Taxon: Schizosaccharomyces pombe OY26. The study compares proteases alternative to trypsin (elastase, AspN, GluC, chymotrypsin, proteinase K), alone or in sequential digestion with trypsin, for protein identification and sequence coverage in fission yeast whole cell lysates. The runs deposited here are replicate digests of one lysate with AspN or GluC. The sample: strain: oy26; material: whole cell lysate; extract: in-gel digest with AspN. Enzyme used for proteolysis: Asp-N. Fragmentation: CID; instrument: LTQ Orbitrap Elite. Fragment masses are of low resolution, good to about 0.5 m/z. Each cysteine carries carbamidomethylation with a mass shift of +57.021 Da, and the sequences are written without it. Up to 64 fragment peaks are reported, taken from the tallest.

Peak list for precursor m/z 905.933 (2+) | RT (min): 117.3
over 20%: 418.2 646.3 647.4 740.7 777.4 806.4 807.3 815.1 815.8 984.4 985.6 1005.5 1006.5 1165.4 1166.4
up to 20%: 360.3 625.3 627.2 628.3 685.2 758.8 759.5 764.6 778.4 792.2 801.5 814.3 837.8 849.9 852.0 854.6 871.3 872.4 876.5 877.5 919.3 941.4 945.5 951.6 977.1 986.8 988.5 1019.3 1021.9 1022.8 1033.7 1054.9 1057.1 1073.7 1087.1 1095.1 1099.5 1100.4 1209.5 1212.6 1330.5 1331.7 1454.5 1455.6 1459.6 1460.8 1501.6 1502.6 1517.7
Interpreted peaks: 806.4 is y7, 1165.4 is y10, 1454.5 is y13, 792.2 is y14^2, 646.3 is b6, 1005.5 is b9, 1330.5 is b12, 1459.6 is b13, 815.8 is b15^2, 628.3 is b6-18, 872.4 is b8-18, 988.5 is b9-17, 647.4 is b6+i, 807.3 is y7+i, 1006.5 is b9+i, 1166.4 is y10+i, 1331.7 is b12+i, 1455.6 is y13+i
What it could be:
#1 DLKTGMPFDPEVEGIY	near certain
Mods: none | Intensity explained: 51% | Species: Schizosaccharomyces pombe | Residues whose order the peaks leave open: D1-L2, T4-M6, P7-D9, P10-V12, G14-I15